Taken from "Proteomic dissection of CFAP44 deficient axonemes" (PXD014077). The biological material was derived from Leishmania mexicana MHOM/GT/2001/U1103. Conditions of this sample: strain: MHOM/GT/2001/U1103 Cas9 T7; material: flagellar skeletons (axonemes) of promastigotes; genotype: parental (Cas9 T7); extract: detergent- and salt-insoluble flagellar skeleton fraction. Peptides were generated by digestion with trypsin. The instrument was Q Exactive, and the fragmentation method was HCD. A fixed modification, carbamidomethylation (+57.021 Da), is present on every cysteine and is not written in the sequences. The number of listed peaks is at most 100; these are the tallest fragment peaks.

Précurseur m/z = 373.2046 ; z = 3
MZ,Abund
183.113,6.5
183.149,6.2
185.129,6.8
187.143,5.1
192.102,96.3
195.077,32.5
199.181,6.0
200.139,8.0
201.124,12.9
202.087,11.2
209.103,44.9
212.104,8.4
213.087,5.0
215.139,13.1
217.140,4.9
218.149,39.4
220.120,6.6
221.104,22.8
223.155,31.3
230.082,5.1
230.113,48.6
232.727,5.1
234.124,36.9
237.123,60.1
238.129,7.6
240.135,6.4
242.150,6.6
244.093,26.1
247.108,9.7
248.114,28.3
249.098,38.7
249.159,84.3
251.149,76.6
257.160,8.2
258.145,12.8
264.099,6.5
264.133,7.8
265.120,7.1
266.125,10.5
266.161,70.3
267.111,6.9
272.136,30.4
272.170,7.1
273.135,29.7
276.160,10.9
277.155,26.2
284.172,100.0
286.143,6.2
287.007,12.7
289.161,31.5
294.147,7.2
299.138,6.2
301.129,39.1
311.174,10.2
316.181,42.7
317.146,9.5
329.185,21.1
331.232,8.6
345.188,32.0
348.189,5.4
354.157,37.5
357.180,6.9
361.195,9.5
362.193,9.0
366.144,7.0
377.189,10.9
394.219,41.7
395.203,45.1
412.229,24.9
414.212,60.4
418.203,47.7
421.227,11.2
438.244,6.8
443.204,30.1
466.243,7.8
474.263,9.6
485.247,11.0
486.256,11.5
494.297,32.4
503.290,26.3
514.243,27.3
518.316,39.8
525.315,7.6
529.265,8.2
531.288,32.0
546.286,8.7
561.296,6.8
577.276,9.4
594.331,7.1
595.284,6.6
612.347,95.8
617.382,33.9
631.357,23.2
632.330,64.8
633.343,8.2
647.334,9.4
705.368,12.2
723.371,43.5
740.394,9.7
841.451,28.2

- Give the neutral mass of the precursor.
  Take the m/z, subtract 1.00728, multiply what remains by 3, and you get 1116.592 Da.

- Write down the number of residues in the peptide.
  Residue count: 9.

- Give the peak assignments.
  y2 +HK 284.17
y3 +Q 412.23
y4 +L 525.32
y5 +S 612.35
y6 +Q 740.39
y7 +T 841.45
y7++ 421.23
b2 +LY 277.16
b8++ 486.26
y2-H2O 266.16
y3-H2O 394.22
y3-NH3 395.20
y5-H2O 594.33
y6-NH3 723.37
y6-NH3++ 362.19
a2 249.16
internal-QSL-H2O 311.17
internal-TQS 317.15
internal-QSL 329.19
internal-SLQH 466.24

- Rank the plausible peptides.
  LYTQSLQHK
Assignment confidence: 99%

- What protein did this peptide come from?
  Uncharacterized protein (LMXM_36_1290, E9ASP8), residues 59 to 67.

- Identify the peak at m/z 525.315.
  The peak at m/z 525.315 belongs to y4, i.e. the last 4 residues (LQHK), charge 1+.